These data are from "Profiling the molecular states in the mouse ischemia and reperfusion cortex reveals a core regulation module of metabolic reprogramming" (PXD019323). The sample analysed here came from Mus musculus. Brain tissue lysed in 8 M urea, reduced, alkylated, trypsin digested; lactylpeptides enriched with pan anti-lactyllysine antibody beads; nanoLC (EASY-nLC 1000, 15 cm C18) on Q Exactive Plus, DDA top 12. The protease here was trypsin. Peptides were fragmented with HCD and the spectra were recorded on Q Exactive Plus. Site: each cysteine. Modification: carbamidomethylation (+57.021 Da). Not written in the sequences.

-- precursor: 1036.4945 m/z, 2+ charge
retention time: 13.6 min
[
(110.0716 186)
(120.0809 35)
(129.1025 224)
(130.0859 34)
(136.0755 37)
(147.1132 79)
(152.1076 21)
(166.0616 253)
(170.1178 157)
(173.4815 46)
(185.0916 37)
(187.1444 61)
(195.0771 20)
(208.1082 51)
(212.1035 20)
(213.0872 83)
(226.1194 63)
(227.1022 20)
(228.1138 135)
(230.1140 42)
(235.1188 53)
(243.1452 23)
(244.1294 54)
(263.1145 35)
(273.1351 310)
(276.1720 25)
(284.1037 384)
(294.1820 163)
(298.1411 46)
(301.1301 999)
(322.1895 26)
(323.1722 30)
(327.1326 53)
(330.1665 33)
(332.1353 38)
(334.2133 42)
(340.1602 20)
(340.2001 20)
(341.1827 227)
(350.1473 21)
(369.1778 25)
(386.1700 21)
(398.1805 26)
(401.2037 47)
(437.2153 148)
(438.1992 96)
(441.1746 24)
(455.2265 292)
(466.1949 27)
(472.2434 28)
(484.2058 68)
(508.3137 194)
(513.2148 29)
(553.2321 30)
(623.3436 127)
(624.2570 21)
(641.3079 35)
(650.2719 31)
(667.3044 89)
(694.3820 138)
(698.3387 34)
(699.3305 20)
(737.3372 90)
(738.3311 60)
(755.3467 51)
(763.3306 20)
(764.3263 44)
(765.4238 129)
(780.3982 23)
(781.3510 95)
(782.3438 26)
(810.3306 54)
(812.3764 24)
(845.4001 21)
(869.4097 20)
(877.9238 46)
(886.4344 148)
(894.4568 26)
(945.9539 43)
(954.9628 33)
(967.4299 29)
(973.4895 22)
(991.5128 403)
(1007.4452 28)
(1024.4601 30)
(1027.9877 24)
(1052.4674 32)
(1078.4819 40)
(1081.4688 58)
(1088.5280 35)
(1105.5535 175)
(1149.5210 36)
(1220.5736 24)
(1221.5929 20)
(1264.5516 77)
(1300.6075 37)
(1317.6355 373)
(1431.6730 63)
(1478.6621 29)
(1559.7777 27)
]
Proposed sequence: YHPDKNPDNPEAADK[hydroxyisobutyryl]FK - high
Molecular formula: C92H134N24O31; Calculated mass: 2070.9647 Da; Matched intensity: 71%; Bonds covered: 16 of 16; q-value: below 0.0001; Species: Mus musculus
Peak annotations: 147.1132 [y1 +K], 294.1820 [y2 +F], 508.3137 [y3 +K[hydroxyisobutyryl]], 623.3436 [y4 +D], 694.3820 [y5 +A], 765.4238 [y6 +A], 894.4568 [y7 +E], 991.5128 [y8 +P], 1105.5535 [y9 +N], 1220.5736 [y10 +D], 1317.6355 [y11 +P], 1431.6730 [y12 +N], 1559.7777 [y13 +K], 780.3982 [y13++], 886.4344 [y15++ +PD], 954.9628 [y16++ +H], 301.1301 [b2 +YH], 398.1805 [b3 +P], 513.2148 [b4 +D], 641.3079 [b5 +K], 755.3467 [b6 +N], 967.4299 [b8 +PD], 1081.4688 [b9 +N], 129.1025 [y1-H2O], 130.0859 [y1-NH3], 276.1720 [y2-H2O], 973.4895 [y8-H2O], 1088.5280 [y9-NH3], 1300.6075 [y11-NH3], 877.9238 [y15-NH3++], 945.9539 [y16-H2O++], 737.3372 [b6-H2O], 738.3311 [b6-NH3], 273.1351 [a2], 1027.9877 [parent-NH3++], 185.0916 [int(PD-CO)], 212.1035 [int(NP)], 213.0872 [int(PD)], 227.1022 [int(PE)], 235.1188 [int(HP)], 243.1452 [int(KN)], 244.1294 [int(DK)], 298.1411 [int(PEA)], 327.1326 [int(NPD)], 330.1665 [int(DK[hydroxyisobutyryl])], 340.2001 [int(KNP)], 341.1827 [int(PDK)], 350.1473 [int(HPD)], 369.1778 [int(PEAA)], 401.2037 [int(ADK[hydroxyisobutyryl])], 441.1746 [int(NPDN)], 455.2265 [int(PDKN)], 472.2434 [int(AADK[hydroxyisobutyryl])], 484.2058 [int(PEAAD)], 667.3044 [int(PDKNPD)], 698.3387 [int(PEAADK[hydroxyisobutyryl])], 110.0716 [imm. H], 120.0809 [imm. F], 136.0755 [imm. Y]